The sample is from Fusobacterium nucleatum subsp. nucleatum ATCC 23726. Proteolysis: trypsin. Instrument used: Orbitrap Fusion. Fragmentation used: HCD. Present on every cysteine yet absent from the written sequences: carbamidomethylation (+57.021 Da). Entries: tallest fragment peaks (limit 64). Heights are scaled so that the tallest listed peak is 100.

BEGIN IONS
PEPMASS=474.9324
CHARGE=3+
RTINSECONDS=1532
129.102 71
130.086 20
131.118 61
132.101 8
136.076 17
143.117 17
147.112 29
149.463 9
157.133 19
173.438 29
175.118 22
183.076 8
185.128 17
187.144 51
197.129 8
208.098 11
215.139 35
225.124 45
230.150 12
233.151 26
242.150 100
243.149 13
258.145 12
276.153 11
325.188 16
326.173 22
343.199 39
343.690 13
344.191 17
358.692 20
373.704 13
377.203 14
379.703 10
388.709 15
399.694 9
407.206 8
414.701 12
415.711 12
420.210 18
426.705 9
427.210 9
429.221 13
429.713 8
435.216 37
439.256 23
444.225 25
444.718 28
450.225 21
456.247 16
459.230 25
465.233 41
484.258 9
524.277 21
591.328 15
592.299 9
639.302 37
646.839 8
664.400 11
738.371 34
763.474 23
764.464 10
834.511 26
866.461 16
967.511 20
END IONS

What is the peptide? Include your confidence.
{"LQTLTKVN(deam)FTEK": 0.99}

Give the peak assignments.
ion	m/z
y1	147.112
y2	276.153
y3	377.203
y4	524.277
y5	639.302
y6	738.371
y7	866.461
y8	967.511
y8++	484.258
y10++	591.328
b2	242.150
b3	343.199
y1-H2O	129.102
y1-NH3	130.086
y2-H2O	258.145
y11-NH3++	646.839
b2-NH3	225.124
b3-H2O	325.188
b3-NH3	326.173
b4-NH3	439.256

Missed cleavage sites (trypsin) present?
Cleavage was missed after K6, for a total of 1.